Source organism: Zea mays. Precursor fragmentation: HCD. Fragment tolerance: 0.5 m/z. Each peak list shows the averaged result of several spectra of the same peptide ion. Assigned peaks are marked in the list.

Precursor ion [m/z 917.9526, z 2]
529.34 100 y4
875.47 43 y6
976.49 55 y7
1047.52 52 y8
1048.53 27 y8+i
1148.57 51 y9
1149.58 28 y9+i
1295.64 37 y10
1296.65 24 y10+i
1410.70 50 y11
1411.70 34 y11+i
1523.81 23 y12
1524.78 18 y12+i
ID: LVVIDFTATWC(cam)PPC(cam)R
Certainty: confident
PTMs: carbamidomethylation on C11 and carbamidomethylation on C14 | Elemental formula: C83H127N21O22S2 | Stretches of unproven order: L1-V3, W10-C11, P12-R15